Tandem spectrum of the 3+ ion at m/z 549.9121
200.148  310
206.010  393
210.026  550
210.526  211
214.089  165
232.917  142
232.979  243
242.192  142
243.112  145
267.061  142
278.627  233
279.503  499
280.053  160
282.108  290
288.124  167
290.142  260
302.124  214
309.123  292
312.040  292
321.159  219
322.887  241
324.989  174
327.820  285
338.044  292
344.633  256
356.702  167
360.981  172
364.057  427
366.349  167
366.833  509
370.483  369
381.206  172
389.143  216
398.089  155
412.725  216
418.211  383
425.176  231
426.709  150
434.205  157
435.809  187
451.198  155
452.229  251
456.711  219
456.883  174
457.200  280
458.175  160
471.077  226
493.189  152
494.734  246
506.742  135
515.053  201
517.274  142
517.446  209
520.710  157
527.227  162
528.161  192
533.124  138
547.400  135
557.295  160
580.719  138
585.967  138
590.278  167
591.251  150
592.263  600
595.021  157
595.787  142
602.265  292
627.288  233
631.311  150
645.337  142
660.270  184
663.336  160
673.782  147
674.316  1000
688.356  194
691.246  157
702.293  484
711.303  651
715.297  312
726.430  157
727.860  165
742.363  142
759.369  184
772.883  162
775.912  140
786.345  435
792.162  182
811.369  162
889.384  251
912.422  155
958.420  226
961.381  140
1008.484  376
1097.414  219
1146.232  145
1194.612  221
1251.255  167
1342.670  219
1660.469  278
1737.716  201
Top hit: NITDYETHPDNSNK
Posterior probability: 90%
Lower-ranked matches: none
Modifications: none
Elemental formula: C68H102N20O28
Bonds covered: 4 of 13
Organism: Saccharomyces cerevisiae
Measured neutral mass: 1646.714 Da
Fragment annotation:
456.711 → y8++
527.227 → b9-H2O++
660.270 → y11++
674.316 → y6
702.293 → y12-NH3++
811.369 → y7
912.422 → y8

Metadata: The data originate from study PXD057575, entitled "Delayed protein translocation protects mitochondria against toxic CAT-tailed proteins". Species of origin: Saccharomyces cerevisiae. Experimental condition: material: cells; treatment: GFP-Trap pull-down of NS-mtGFP; medium: SLac-Ura with 0.5% galactose; time: 20 h growth; extract: on-bead tryptic digest. Digestion: trypsin. The mass spectrometer was impact II. Fragment m/z values are singly charged equivalents where a charge could be assigned, and as recorded otherwise.